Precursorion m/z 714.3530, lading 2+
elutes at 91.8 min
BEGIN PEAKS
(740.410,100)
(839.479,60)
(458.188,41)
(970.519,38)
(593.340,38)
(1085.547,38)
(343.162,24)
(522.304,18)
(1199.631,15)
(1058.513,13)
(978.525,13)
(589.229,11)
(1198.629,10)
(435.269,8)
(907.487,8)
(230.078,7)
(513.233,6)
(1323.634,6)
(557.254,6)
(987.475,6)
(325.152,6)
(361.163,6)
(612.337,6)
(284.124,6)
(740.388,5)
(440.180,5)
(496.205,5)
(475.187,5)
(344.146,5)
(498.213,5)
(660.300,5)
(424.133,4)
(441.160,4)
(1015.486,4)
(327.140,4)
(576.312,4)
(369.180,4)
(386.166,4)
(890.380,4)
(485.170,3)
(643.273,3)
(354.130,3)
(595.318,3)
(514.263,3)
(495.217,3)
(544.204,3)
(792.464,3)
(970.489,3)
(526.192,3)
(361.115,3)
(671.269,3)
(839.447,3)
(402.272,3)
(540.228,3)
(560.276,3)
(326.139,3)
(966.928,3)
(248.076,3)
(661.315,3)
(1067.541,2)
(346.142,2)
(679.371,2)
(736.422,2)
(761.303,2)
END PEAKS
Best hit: NDLDMVFASFIR, 0.99
Calculated monoisotopic mass: 1426.6915 Da
Matched intensity: 69%
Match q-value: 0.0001
Neutral mass: 1426.691 Da
Interpreted peaks: {"y3+": 435.27, "y4+": 522.30, "y5+": 593.34, "y6+": 740.41, "y7+": 839.48, "y8+": 970.52, "y9+": 1085.55, "y10+": 1198.63, "b2+": 230.08, "b3+": 343.16, "b4+": 458.19, "b5+": 589.23, "y5-NH3+": 576.31, "y9-H2O+": 1067.54, "b3-H2O+": 325.15, "b3-NH3+": 326.14, "b4-H2O+": 440.18, "b4-NH3+": 441.16, "b6-NH3+": 671.27, "int DLD": 344.15, "int DMV": 346.14, "int DLDM": 475.19}

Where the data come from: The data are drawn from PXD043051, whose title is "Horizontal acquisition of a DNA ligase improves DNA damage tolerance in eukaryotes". The sample under study is from Adineta vaga. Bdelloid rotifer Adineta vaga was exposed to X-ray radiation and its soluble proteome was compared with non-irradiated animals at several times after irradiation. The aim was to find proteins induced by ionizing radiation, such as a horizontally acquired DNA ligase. Experimental condition: material: whole animal soluble protein extract. Enzymatic digestion was performed using trypsin. Instrument of acquisition: timsTOF Pro.